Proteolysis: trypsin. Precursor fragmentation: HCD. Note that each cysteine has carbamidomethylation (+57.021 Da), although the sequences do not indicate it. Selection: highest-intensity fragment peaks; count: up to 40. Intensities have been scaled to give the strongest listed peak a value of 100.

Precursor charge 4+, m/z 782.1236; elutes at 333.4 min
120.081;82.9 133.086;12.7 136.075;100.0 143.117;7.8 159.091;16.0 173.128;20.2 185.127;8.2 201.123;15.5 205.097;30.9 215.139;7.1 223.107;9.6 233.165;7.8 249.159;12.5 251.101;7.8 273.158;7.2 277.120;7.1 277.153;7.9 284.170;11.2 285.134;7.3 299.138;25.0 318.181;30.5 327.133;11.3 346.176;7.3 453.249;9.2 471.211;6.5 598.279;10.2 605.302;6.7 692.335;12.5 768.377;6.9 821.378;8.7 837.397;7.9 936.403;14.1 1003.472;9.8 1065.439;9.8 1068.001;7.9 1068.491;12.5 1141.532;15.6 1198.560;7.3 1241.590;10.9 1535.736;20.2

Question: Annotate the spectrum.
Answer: y2 284.170; y5 605.302; y6 692.335; y7 821.378; y8 936.403; y9 1065.439; y13 1535.736; y13^2+ 768.377; y16^2+ 1003.472; y17^2+ 1068.001; y18^2+ 1141.532; y20^2+ 1241.590; b2 205.097; b3 318.181; internal-SL-28 173.128; internal-SL 201.123; internal-YS-28 223.107; internal-LY-28 249.159; internal-YS 251.101; internal-FE 277.120; internal-LY 277.153; internal-FH 285.134; internal-YY-28 299.138; internal-YY 327.133; internal-WFH 471.211; imm(F) 120.081; imm(Y) 136.075; imm(W) 159.091

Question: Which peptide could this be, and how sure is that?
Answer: FGLYYSLFEWFHPLFLEDESSSFHK
Assignment confidence: 0.99